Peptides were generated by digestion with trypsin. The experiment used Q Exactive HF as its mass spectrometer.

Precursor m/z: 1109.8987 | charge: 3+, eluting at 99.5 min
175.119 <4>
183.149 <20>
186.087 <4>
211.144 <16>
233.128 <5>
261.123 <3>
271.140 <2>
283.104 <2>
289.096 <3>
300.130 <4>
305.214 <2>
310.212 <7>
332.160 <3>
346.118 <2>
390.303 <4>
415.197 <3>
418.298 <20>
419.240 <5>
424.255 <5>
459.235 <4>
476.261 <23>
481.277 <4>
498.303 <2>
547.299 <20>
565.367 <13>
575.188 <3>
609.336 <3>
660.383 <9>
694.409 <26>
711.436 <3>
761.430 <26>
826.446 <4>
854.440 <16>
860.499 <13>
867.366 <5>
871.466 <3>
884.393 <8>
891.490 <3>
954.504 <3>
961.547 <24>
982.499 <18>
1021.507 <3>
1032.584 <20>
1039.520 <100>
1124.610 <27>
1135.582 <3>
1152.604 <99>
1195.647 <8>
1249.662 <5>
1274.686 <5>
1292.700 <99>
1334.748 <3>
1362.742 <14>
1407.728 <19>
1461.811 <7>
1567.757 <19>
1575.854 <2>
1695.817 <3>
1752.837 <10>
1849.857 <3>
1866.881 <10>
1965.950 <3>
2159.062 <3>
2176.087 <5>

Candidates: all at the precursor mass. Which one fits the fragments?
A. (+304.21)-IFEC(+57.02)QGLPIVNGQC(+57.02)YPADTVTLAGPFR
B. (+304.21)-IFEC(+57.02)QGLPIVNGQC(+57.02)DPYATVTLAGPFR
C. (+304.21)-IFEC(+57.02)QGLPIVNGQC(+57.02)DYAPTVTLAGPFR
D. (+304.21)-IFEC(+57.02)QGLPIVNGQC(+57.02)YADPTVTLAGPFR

Candidate B. A count of matched b and y ions gives 27 for A, 30 for B, 28 for C and 27 for D.

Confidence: very strong
Fragment assignments:
1039.520: b6
1292.700: y12
1152.604: b7
1124.610: a7
761.430: y7
694.409: b3
961.547: y9
476.261: y4
1032.584: y10
183.149: int. LP-28
418.298: b1
547.299: y5
1567.757: y14
1407.728: y13
982.499: b5
211.144: int. LP
854.440: b4
1362.742: b9
565.367: b2
860.499: y8
1866.881: y17
1752.837: y16
660.383: y6
1195.647: y11
1461.811: b10
310.212: int. PIV
1249.662: b8
233.128: int. PY-28
2176.087: y20
419.240: y3
424.255: int. PIVN
1274.686: y12-18
175.119: y1
390.303: a1
300.130: int. NGQ
186.087: int. QG
481.277: y9^2+
459.235: y4-17
826.446: a4
1135.582: b7-17
1021.507: b6-18
1965.950: y18
261.123: int. PY
954.504: a5
289.096: int. C(+57.02)Q
609.336: int. PIVNGQ
2159.062: y20-17
1334.748: a9
1695.817: y15
332.160: int. PYA
1849.857: y17-17
346.118: int. C(+57.02)QG
1575.854: b11
305.214: whole tag
271.140: int. VNG